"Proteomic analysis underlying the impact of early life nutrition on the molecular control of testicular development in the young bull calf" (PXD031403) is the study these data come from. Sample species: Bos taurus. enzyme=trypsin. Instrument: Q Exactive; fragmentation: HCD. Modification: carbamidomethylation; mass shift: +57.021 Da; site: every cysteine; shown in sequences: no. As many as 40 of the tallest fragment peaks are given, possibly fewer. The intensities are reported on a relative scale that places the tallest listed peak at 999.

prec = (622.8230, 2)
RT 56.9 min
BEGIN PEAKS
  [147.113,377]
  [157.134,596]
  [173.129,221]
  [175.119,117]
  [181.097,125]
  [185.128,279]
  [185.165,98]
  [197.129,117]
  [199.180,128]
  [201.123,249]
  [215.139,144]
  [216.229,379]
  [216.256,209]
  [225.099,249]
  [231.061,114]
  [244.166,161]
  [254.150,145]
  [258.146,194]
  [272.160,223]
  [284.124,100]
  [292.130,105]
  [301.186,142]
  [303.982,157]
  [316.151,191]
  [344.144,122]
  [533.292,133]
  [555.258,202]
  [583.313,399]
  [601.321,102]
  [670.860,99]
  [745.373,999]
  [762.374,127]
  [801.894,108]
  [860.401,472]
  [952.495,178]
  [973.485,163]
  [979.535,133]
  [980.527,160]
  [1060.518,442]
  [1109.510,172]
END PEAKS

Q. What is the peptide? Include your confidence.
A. ALSLDPDSGELK
Confidence: confident

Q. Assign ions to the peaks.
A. 147.11 -> y_1, 157.13 -> a_2, 173.13 -> internal-LS-CO, 185.13 -> b_2, 201.12 -> internal-LS, 244.17 -> a_3, 254.15 -> b_3-H2O, 272.16 -> b_3, 316.15 -> y_6-NH3^2, 533.29 -> y_5, 745.37 -> y_7, 860.40 -> y_8, 973.49 -> y_9, 1060.52 -> y_10

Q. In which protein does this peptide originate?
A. Glycerate kinase (GLYCTK, Q2KJF7), residues 58 to 69.

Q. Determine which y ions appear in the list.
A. y1, y5, y7, y8, y9 and y10.